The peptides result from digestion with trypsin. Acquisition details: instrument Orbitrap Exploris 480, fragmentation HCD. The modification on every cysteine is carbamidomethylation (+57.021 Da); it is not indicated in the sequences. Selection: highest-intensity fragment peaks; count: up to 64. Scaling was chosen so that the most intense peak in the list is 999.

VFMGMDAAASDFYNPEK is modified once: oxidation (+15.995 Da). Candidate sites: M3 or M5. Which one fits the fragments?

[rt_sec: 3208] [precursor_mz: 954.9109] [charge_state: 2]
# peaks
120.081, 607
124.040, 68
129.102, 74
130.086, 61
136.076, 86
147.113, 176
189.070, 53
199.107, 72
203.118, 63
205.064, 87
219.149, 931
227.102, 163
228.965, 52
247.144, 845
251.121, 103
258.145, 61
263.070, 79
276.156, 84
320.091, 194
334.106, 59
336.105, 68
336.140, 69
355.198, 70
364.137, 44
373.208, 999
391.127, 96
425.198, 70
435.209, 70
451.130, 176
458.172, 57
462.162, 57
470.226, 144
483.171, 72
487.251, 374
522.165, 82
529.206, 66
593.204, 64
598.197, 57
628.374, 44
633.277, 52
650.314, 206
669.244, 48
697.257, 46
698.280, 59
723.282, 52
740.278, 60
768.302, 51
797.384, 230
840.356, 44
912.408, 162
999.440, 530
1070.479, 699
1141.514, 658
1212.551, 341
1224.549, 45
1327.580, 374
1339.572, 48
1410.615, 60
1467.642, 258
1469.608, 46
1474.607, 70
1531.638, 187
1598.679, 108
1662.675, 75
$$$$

When tested against b(4)+ at 435.209, y(13)+ at 1474.607 and y(14)+ at 1531.638, the placement at M5 holds and the placement at M3 does not. The peptide is VFMGM[Oxidation]DAAASDFYNPEK, with the modification on M5.

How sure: confident, 99%
Fragment assignments: F immonium (120.081) | y(1)-H2O+ (129.102) | y(1)-NH3+ (130.086) | Y immonium (136.076) | y(1)+ (147.113) | int(MG) (189.070) | int(PE-CO) (199.107) | int(GM[Oxidation]) (205.064) | a(2)+ (219.149) | int(PE) (227.102) | b(2)+ (247.144) | y(2)-H2O+ (258.145) | int(M[Oxidation]D) (263.070) | y(2)+ (276.156) | int(GM[Oxidation]D) (320.091) | int(M[Oxidation]DA) (334.106) | int(MGM[Oxidation]) (336.105) | int(FMG) (336.140) | y(3)-H2O+ (355.198) | y(3)+ (373.208) | int(GM[Oxidation]DA) (391.127) | b(4)+ (435.209) | int(MGM[Oxidation]D) (451.130) | y(4)-NH3+ (470.226) | int(FMGM[Oxidation]) (483.171) | y(4)+ (487.251) | y(5)+ (650.314) | b(7)+ (768.302) | y(6)+ (797.384) | y(7)+ (912.408) | y(8)+ (999.440) | y(9)+ (1070.479) | y(10)+ (1141.514) | y(11)+ (1212.551) | y(12)+ (1327.580) | y(13)-CH4SO+ (1410.615) | y(14)-CH4SO+ (1467.642) | y(13)+ (1474.607) | y(14)+ (1531.638) | y(15)-CH4SO+ (1598.679) | y(15)+ (1662.675)